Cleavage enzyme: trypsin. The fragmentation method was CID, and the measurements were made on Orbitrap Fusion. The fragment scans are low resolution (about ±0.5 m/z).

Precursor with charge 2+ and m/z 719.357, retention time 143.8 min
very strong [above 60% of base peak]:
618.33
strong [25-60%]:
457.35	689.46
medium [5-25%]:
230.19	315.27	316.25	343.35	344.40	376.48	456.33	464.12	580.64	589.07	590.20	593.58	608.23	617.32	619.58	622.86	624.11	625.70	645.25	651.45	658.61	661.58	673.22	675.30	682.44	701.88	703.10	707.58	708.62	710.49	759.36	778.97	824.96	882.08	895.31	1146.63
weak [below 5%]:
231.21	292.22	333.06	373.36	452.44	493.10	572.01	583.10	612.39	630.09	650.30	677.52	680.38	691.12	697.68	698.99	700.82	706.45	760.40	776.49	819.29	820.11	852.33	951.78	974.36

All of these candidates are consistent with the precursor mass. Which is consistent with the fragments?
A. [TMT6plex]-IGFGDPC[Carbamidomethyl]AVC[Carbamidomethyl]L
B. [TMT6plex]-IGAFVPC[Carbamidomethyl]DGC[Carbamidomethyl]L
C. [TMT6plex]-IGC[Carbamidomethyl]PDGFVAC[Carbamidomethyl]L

The answer is B. Matched b and y ion counts: 3 for A, 8 for B and 3 for C.

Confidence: 95%
Assignments:
y2	292.22
a1	315.27
b1	343.35
y4	464.12
a4	590.20
b4	618.33
y5	624.11
a5	689.46
precursor-18^2	710.49
b7	974.36
b9	1146.63